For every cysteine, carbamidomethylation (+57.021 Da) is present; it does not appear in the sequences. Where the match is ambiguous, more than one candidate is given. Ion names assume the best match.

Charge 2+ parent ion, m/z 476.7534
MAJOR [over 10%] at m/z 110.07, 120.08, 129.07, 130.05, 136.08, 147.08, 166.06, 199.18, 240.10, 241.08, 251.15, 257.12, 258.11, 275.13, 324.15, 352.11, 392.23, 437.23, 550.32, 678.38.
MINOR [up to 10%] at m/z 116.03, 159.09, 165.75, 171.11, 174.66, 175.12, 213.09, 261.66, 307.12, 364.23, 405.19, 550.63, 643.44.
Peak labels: 147.08 -> y1 +Q | 275.13 -> y2 +Q | 324.15 -> b2 +WH | 437.23 -> b3 +L | 550.32 -> b4 +L | 678.38 -> b5 +Q | 129.07 -> y1-H2O | 130.05 -> y1-NH3 | 257.12 -> y2-H2O | 258.11 -> y2-NH3 | 251.15 -> int(HL) | 110.07 -> imm H | 159.09 -> imm W
Rank 1: WHLLQQQ
Match probability: 0.98
Mods: none; Chemical formula: C44H65N13O11; Monoisotopic mass: 951.4926 Da; Mass error: -0.4 ppm; Matched intensity: 65%; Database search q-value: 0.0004; Species: Homo sapiens; Order not fixed by the main ion series: W1-H2

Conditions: The specimen is from Homo sapiens. The peptides result from digestion with trypsin. Spectra from Orbitrap Exploris 480, fragmentation method HCD.